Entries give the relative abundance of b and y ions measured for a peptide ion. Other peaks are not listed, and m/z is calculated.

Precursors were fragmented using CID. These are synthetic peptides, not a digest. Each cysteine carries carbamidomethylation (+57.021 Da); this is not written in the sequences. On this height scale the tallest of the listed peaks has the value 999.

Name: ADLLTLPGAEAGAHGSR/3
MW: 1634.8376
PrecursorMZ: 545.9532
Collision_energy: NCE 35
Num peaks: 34
175.119 2 y_1
187.071 9 b_2
228.619 3 y_4++
262.151 2 y_2
264.138 1 y_5++
292.649 3 y_6++
300.155 93 b_3
319.172 3 y_3
328.167 9 y_7++
413.239 131 b_4
428.207 3 y_9++
456.231 12 y_4
456.718 12 y_10++
505.244 320 y_11++
514.287 54 b_5
527.268 16 y_5
561.786 148 y_12++
584.290 3 y_6
612.310 999 y_13++
627.371 111 b_6
655.327 3 y_7
668.852 289 y_14++
687.854 4 b_15++
724.424 3 b_7
725.394 104 y_15++
731.370 3 b_16++
781.445 2 b_8
782.908 7 y_16++
784.370 1 y_8
852.483 1 b_9
855.407 1 y_9
981.525 1 b_10
1009.481 1 y_11
1122.565 1 y_12

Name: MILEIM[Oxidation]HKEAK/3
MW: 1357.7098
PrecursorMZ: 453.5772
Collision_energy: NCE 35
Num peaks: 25
147.113 5 y_1
174.100 1 y_3++
218.150 61 y_2
238.147 1 y_4++
245.132 130 b_2
347.193 19 y_3
358.216 26 b_3
380.195 5 y_6++
436.737 50 y_7++
442.722 15 b_7++
475.287 3 y_4
487.258 10 b_4
501.258 82 y_8++
506.770 5 b_8++
557.800 999 y_9++
571.291 119 b_9++
600.343 3 b_5
606.809 17 b_10++
612.346 4 y_5
614.342 380 y_10++
747.378 1 b_6
759.382 4 y_6
872.466 3 y_7
884.437 1 b_7
1001.508 1 y_8

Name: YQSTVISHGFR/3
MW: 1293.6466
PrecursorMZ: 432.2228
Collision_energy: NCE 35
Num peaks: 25
175.119 10 y_1
190.108 1 y_3++
258.638 13 y_4++
292.129 164 b_2
302.154 14 y_5++
322.187 3 y_2
358.696 20 y_6++
379.161 30 b_3
379.209 30 y_3
408.230 21 y_7++
458.730 53 b_8++
458.754 53 y_8++
480.209 3 b_4
487.241 2 b_9++
502.270 999 y_9++
516.268 18 y_4
566.299 68 y_10++
579.277 5 b_5
603.300 27 y_5
692.361 1 b_6
716.384 21 y_6
779.393 1 b_7
815.452 4 y_7
916.452 1 b_8
916.500 1 y_8

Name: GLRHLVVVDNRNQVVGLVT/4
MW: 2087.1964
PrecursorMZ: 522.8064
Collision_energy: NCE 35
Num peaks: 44
155.429 1 b_4+++
171.113 1 b_2
219.134 17 y_2
226.147 1 b_6+++
232.640 2 b_4++
289.182 7 b_5++
292.192 1 b_8+++
327.214 1 b_3
332.218 2 y_3
338.716 68 b_6++
388.250 21 b_7++
389.239 10 y_4
420.583 2 b_11+++
437.785 17 b_8++
458.597 3 b_12+++
464.273 11 b_4
488.308 7 y_5
493.293 336 y_9++
495.298 52 b_9++
501.283 19 b_13+++
534.306 32 b_14+++
550.315 3 y_10++
552.320 2 b_10++
567.329 55 b_15+++
577.357 7 b_5
586.336 155 b_16+++
587.376 14 y_6
607.828 3 y_11++
657.362 999 y_12++
676.425 12 b_6
677.732 10 y_18+++
687.392 1 b_12++
706.896 5 y_13++
715.435 1 y_7
751.421 10 b_13++
775.494 3 b_7
800.955 18 b_14++
829.478 1 y_8
850.489 10 b_15++
874.562 1 b_8
879.000 144 b_16++
881.502 4 y_16++
935.542 139 b_17++
989.589 1 b_9

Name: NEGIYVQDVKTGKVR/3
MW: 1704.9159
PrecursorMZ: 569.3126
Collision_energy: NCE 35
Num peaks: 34
175.119 2 y_1
244.093 80 b_2
274.187 2 y_2
280.679 2 y_5++
301.114 79 b_3
344.727 7 y_6++
394.261 27 y_7++
402.282 2 y_3
414.198 53 b_4
451.775 12 y_8++
459.304 5 y_4
515.804 35 y_9++
560.352 24 y_5
565.338 1 y_10++
577.262 2 b_5
624.317 1 b_11++
646.870 399 y_11++
652.828 2 b_12++
676.330 4 b_6
688.446 7 y_6
703.412 92 y_12++
716.875 1 b_13++
731.922 999 y_13++
766.409 3 b_14++
787.515 18 y_7
796.444 25 y_14++
804.389 2 b_7
902.542 8 y_8
919.416 6 b_8
1018.484 2 b_9
1030.600 1 y_9
1129.669 1 y_10
1146.579 1 b_10
1292.732 1 y_11

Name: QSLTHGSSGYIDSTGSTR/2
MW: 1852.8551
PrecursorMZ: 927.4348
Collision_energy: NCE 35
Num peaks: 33
363.199 88 y_3
420.220 195 y_4
500.241 17 y_9++
521.268 140 y_5
528.751 11 y_10++
566.275 17 b_11++
608.300 464 y_6
644.294 9 y_13++
667.305 34 b_13++
711.342 10 b_7
717.828 9 b_14++
723.327 154 y_7
763.348 999 y_15++
789.855 12 b_16++
798.374 40 b_8
819.890 352 y_16++
836.411 46 y_8
855.396 30 b_9
863.406 192 y_17++
999.474 14 y_9
1018.459 13 b_10
1056.496 85 y_10
1143.528 69 y_11
1230.560 78 y_12
1246.570 345 b_12
1287.581 269 y_13
1333.602 116 b_13
1424.640 43 y_14
1434.650 115 b_14
1491.671 84 b_15
1525.688 29 y_15
1578.703 38 b_16
1679.751 58 b_17

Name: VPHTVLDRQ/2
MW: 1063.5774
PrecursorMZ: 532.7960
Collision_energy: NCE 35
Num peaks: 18
197.128 8 b_2
267.655 1 b_5++
303.178 31 y_2
324.197 1 b_6++
334.187 17 b_3
366.206 1 y_6++
418.204 21 y_3
434.735 999 y_7++
435.235 999 b_4
459.761 21 b_8++
483.262 99 y_8++
630.357 46 y_5
647.388 7 b_6
731.405 49 y_6
762.414 12 b_7
868.464 31 y_7
918.516 9 b_8
965.516 1 y_8

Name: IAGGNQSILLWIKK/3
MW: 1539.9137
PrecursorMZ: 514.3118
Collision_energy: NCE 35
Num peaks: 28
147.113 1 y_1
185.128 67 b_2
242.150 3 b_3
275.208 2 y_2
299.171 1 b_4
344.231 2 y_5++
388.292 2 y_3
400.773 3 y_6++
413.214 7 b_5
457.315 4 y_7++
500.831 3 y_8++
541.273 2 b_6
564.861 1 y_9++
574.371 6 y_4
628.305 3 b_7
650.393 15 y_11++
678.904 999 y_12++
687.455 3 y_5
697.911 1 b_13++
714.422 409 y_13++
741.389 2 b_8
800.539 12 y_6
854.473 3 b_9
913.623 3 y_7
967.557 1 b_10
1000.655 2 y_8
1128.714 1 y_9
1153.636 1 b_11

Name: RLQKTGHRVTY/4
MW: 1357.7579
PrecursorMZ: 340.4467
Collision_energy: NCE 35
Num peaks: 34
176.120 3 b_4+++
182.081 178 y_1
199.629 12 b_3++
225.791 3 y_5+++
228.810 3 b_6+++
244.798 3 y_6+++
263.677 4 b_4++
270.192 96 b_2
274.496 49 b_7+++
278.480 2 y_7+++
283.129 76 y_2
314.200 10 b_5++
321.179 53 y_8+++
326.530 116 b_8+++
338.182 1 y_5++
359.553 137 b_9+++
363.865 9 y_9+++
366.693 25 y_6++
382.197 33 y_3
393.235 999 b_10+++
398.251 43 b_3
411.241 9 b_7++
417.217 109 y_7++
481.264 117 y_8++
489.291 9 b_8++
526.346 45 b_4
538.298 50 y_4
545.294 4 y_9++
601.836 2 y_10++
627.394 1 b_5
675.357 1 y_5
684.415 1 b_6
732.379 2 y_6
821.474 1 b_7

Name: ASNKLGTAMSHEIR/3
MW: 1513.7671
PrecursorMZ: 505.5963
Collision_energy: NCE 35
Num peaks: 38
159.076 33 b_2
175.119 106 y_1
201.111 5 b_4++
209.126 29 y_3++
273.119 32 b_3
277.656 208 y_4++
286.164 16 b_6++
288.203 489 y_2
321.172 205 y_5++
336.687 7 b_7++
372.206 43 b_8++
386.692 165 y_6++
401.214 120 b_4
417.246 318 y_3
422.211 197 y_7++
472.735 176 y_8++
501.245 21 y_9++
514.298 111 b_5
549.772 110 b_11++
554.305 399 y_4
557.787 999 y_10++
571.320 44 b_6
614.293 413 b_12++
621.835 419 y_11++
641.337 644 y_5
670.835 123 b_13++
672.367 77 b_7
678.856 385 y_12++
722.372 177 y_13++
743.405 179 b_8
772.377 198 y_6
843.414 57 y_7
874.445 57 b_9
944.462 26 y_8
961.477 36 b_10
1001.483 40 y_9
1098.536 3 b_11
1114.567 26 y_10